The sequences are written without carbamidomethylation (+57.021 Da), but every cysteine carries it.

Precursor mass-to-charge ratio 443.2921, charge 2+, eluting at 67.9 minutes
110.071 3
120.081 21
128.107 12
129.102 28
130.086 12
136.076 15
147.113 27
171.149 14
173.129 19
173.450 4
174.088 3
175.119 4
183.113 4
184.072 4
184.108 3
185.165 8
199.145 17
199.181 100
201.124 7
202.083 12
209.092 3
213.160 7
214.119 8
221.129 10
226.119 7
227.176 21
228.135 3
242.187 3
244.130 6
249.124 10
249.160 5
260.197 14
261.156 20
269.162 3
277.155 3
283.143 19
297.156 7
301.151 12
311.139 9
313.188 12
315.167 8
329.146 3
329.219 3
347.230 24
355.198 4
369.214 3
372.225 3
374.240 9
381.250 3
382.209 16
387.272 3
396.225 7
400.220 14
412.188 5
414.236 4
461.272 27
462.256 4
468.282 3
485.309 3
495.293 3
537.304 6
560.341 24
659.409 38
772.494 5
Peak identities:
ion	m/z
y1 +K	147.11
y2 +L	260.20
y3 +S	347.23
y4 +N	461.27
y5 +V	560.34
y6 +V	659.41
y7 +I	772.49
b2 +LI	227.18
y1-18	129.10
y1-17	130.09
y2-18	242.19
y3-18	329.22
a2	199.18
internal VV-28	171.15
internal SL-28	173.13
internal NS-28	174.09
internal SL-18	183.11
internal NS-18	184.07
internal IV-28	185.17
internal VV	199.15
internal SL	201.12
internal NS	202.08
internal IV	213.16
internal VN	214.12
internal VNS-18	283.14
internal NSL-18	297.16
internal VNS	301.15
internal VVN	313.19
internal NSL	315.17
internal VVNS	400.22
internal VNSL	414.24
Candidate sequences:
1) LIVVNSLK	99%
Mods: none
Calculated mass: 884.5695 Da
Intensity explained: 70%
Bond coverage: 7 of 7
Taxon: Fusobacterium nucleatum

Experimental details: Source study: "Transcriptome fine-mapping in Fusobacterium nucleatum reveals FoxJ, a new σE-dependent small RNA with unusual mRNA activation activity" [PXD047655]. The sample is from Fusobacterium nucleatum subsp. nucleatum ATCC 23726. The protease here was trypsin. Instrument: Orbitrap Fusion, HCD.